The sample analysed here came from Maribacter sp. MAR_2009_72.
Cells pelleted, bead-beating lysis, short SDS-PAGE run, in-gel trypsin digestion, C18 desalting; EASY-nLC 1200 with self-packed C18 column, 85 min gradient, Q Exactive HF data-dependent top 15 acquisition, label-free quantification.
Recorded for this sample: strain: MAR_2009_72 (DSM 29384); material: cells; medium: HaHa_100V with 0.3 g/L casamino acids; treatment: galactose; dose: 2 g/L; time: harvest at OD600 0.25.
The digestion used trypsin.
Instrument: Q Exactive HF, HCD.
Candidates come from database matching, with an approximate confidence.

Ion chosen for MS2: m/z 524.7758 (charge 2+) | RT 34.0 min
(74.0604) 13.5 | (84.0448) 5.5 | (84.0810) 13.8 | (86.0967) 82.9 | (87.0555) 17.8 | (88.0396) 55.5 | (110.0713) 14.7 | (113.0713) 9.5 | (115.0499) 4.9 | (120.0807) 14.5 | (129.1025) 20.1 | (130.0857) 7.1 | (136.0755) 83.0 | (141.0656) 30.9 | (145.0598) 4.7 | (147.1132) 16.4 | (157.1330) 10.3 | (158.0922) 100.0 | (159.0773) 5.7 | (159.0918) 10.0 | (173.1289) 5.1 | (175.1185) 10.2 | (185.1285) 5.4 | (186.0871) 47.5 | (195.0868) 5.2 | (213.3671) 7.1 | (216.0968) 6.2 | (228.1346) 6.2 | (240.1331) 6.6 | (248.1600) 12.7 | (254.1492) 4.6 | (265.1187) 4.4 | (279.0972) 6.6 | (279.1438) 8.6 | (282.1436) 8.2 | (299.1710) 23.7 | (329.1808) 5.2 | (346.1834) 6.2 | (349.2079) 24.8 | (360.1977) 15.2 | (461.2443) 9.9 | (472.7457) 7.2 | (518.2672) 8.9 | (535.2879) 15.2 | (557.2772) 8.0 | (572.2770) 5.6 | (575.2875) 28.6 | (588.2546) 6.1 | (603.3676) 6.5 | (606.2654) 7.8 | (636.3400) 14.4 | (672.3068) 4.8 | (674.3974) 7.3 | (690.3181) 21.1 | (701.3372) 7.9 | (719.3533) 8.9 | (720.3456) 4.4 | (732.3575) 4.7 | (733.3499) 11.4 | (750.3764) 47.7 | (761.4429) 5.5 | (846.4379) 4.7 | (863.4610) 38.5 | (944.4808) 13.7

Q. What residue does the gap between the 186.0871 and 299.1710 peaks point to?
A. It works out to 113.0839, which fits leucine or isoleucine (L/I) (residue mass 113.0841).

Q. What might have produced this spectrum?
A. NALNTWTTK (confident)

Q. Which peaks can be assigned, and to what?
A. 147.1132 -> y1 | 248.1600 -> y2 | 349.2079 -> y3 | 535.2879 -> y4 | 636.3400 -> y5 | 750.3764 -> y6 | 863.4610 -> y7 | 186.0871 -> b2 | 299.1710 -> b3 | 129.1025 -> y1-H2O | 130.0857 -> y1-NH3 | 733.3499 -> y6-NH3 | 846.4379 -> y7-NH3 | 282.1436 -> b3-NH3 | 87.0555 -> a1 | 158.0922 -> a2 | 157.1330 -> internal AL-CO | 185.1285 -> internal AL | 216.0968 -> internal NT | 228.1346 -> internal LN | 329.1808 -> internal LNT | 74.0604 -> immonium T | 84.0810 -> immonium K-NH3 | 86.0967 -> immonium L/I | 159.0918 -> immonium W
Likely also present: FGHTYLYDGGTGQR [z=3] - 175.1185 -> y1 | 360.1977 -> y3 | 461.2443 -> y4 | 518.2672 -> y5 | 575.2875 -> y6 | 606.2654 -> b5 | 690.3181 -> y7 | 719.3533 -> b6